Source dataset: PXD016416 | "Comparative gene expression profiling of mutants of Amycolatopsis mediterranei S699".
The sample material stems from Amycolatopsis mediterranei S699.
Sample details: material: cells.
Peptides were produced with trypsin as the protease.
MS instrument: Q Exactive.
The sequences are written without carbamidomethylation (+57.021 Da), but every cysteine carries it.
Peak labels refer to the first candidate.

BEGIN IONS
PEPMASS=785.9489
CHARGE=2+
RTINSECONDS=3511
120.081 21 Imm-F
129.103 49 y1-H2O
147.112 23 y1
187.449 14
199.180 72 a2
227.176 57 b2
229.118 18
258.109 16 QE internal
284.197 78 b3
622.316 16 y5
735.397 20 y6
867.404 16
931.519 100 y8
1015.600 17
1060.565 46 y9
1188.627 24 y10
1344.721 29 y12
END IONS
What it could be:
1. LLGVQEPVLQEFAK (99%)
PTMs: none; Calculated mass: 1569.8766 Da; Bond coverage: 8 of 13; Species: Amycolatopsis mediterranei; Observed mass: 1569.883 Da; Order not shown by the fragments: P7-V8, Q10-A13